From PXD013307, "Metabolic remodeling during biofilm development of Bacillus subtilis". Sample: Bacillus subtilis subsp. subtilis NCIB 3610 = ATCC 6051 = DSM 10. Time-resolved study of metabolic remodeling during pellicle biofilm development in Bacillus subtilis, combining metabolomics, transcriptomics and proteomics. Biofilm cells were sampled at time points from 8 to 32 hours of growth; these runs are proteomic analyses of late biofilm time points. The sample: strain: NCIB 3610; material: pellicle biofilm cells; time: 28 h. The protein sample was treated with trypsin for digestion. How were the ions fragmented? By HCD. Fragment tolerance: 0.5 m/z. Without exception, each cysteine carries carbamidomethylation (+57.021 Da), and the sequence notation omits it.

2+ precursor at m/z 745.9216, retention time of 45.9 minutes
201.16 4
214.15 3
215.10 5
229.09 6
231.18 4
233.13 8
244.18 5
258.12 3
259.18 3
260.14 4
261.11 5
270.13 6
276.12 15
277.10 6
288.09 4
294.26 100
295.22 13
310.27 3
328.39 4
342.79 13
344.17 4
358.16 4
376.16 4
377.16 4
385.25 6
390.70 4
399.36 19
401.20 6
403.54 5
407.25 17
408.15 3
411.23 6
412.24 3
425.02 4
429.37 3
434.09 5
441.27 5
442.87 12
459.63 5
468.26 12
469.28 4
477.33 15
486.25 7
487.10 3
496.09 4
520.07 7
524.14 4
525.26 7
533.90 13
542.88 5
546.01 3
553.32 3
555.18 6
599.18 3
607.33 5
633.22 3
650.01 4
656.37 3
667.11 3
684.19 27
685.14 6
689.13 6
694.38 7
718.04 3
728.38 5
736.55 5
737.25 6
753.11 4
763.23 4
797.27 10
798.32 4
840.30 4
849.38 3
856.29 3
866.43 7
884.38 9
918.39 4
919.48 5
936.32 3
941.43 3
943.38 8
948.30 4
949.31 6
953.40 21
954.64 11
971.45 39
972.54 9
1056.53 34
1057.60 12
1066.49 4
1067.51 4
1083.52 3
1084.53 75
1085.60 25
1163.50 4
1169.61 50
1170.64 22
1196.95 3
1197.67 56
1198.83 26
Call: GRLNNEISSLIFK (confidence 99%)
Modified residues: none | Monoisotopic mass: 1489.8253 Da | Error: +2.3 ppm | Explained intensity: 65% | Protein's organism: Bacillus subtilis
Peak assignments: 214.15 = b2; 276.12 = y2-H2O; 294.26 = y2; 342.79 = b6++; 399.36 = b7++; 407.25 = y3; 408.15 = y3 iso1; 441.27 = b4; 442.87 = b8++; 477.33 = b9-H2O++; 533.90 = b10-H2O++; 555.18 = b5; 607.33 = y5; 684.19 = b6; 685.14 = b6 iso1; 694.38 = y6; 797.27 = b7; 798.32 = b7 iso1; 866.43 = b8-H2O; 884.38 = b8; 919.48 = y8-NH3; 953.40 = b9-H2O; 971.45 = b9; 972.54 = b9 iso1; 1056.53 = a10; 1066.49 = b10-H2O; 1067.51 = b10-NH3; 1084.53 = b10; 1085.60 = b10 iso1; 1169.61 = a11; 1197.67 = b11; 1198.83 = b11 iso1